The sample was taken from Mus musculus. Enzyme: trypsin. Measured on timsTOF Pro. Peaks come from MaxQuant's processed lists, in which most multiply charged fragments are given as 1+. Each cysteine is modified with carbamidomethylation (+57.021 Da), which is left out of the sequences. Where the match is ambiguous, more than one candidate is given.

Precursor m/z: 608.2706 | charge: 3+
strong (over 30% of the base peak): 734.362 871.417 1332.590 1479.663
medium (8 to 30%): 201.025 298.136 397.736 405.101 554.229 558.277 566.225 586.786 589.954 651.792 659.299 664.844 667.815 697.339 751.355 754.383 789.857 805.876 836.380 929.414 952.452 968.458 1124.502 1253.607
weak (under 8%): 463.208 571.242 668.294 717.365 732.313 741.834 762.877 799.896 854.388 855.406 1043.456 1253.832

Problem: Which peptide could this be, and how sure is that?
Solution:
1. EDVFCGMLHCDGVKR | secure

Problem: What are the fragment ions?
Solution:
558.277: y9++
586.786: y10++
734.362: y6+
789.857: y13++
854.388: y7-NH3+
871.417: y7+
1332.590: y11+
1479.663: y12+

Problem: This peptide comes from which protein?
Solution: ADAM4b (Q6IMH8), residues 573 to 587 (not unique: other genes encoding it, 1).

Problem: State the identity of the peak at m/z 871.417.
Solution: m/z 871.417 is due to y7+, that is, the last 7 residues (HCDGVKR), charge 1+.